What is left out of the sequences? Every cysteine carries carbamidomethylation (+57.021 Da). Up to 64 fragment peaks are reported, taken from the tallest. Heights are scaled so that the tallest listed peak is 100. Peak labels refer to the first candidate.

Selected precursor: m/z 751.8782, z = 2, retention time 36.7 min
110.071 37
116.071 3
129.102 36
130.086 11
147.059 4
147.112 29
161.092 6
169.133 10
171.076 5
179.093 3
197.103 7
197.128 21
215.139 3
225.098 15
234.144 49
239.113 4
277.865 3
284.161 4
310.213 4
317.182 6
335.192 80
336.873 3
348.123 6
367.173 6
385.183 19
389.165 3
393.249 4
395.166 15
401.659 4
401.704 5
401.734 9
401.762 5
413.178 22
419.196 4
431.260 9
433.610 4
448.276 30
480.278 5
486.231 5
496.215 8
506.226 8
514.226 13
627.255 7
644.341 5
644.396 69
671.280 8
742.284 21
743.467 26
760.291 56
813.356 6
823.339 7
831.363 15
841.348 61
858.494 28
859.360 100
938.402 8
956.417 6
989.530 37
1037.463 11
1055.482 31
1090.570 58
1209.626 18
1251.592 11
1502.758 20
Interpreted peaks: b(8) at 859.360 | y(3) at 335.192 | y(6) at 644.396 | b(8)-H2O at 841.348 | y(10) at 1090.570 | b(7) at 760.291 | y(2) at 234.144 | Imm-H at 110.071 | y(9) at 989.530 | y(1)-H2O at 129.102 | b(10) at 1055.482 | y(4) at 448.276 | y(1) at 147.112 | y(8) at 858.494 | y(7) at 743.467 | b(4) at 413.178 | internal-VP at 197.128 | b(7)-H2O at 742.284 | parent at 1502.758 | a(4) at 385.183 | y(11)-H2O at 1209.626 | internal-SH at 225.098 | a(8) at 831.363 | b(4)-H2O at 395.166 | b(5) at 514.226 | b(10)-H2O at 1037.463 | y(1)-NH3 at 130.086 | b(12)-H2O at 1251.592 | internal-VP-CO at 169.133 | b(5)-H2O at 496.215 | b(9)-H2O at 938.402 | b(6)-H2O at 627.255 | internal-SH-CO at 197.103 | internal-TMD at 348.123 | a(2) at 161.092 | b(9) at 956.417 | y(3)-H2O at 317.182 | a(5) at 486.231 | b(2)-H2O at 171.076 | internal-HT at 239.113 | internal-PVI at 310.213 | internal-IT at 215.139
Best match: TSSHTMDVPVITSK, confident
Calculated mass: 1501.7446 Da; Precursor mass error: -1.9 ppm; Matched intensity: 90%; Backbone bonds with an ion: 10 of 13; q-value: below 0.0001; Protein: Eukaryotic translation initiation factor 5A (G4VDD2); Taxon: Schistosoma mansoni; Measured neutral mass: 1501.742 Da

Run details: Source species: Schistosoma mansoni. The sample: material: esophageal fragment of adult worm; time: adult, 45 days after mouse infection. Protease for the digest: trypsin. Data acquired on Q Exactive HF.